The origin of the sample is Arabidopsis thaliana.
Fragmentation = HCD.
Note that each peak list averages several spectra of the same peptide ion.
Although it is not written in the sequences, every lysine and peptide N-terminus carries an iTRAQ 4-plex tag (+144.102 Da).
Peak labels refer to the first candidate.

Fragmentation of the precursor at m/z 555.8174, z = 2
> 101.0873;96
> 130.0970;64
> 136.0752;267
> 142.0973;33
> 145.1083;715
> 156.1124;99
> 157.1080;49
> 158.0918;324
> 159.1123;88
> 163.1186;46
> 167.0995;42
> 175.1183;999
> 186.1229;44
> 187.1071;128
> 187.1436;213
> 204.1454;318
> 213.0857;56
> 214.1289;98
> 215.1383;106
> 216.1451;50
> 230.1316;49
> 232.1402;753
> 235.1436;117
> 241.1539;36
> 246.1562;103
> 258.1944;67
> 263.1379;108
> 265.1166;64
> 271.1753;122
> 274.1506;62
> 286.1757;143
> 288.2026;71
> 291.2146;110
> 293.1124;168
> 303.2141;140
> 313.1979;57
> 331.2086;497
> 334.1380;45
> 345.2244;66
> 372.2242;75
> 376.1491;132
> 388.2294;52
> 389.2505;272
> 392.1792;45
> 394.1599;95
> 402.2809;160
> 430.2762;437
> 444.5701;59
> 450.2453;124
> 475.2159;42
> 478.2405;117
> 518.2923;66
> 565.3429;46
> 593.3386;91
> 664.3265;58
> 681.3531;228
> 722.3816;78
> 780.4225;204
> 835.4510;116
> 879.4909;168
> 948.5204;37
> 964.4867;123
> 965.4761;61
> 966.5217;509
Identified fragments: y1+ = 175.1183, y2+ = 288.2026, y3+ = 389.2505, y4+ = 518.2923, y5+ = 681.3531, y6+ = 780.4225, y7+ = 879.4909, b1+ = 232.1402, b2+ = 331.2086, b3+ = 430.2762, b4+ = 593.3386, b5+ = 722.3816, y1-H2O+ = 157.1080, y1-NH3+ = 158.0918, y2-NH3+ = 271.1753, y3-NH3+ = 372.2242, y5-NH3+ = 664.3265, b2-H2O+ = 313.1979, a1+ = 204.1454, a2+ = 303.2141, a3+ = 402.2809, a4+ = 565.3429, internal TL-CO = 187.1436, internal TL = 215.1383, internal VY-CO = 235.1436, internal VY = 263.1379, internal YE-CO = 265.1166, internal YE = 293.1124, internal YET-H2O = 376.1491, internal VYE = 392.1792, internal YET = 394.1599, Y immonium = 136.0752, intact tag = 145.1083
First choice: SVVYETLR
Estimated confidence: 99%
Next best: none close
Chemical formula: C47[13C]3H83N12[15N]O15 | Theoretical neutral mass: 1109.6203 Da | Cleavages seen: 7 of 7 | Protein: Probable inactive linolenate hydroperoxide lyase (CYP74B2, B3LF83) | Residues the ladder does not order: none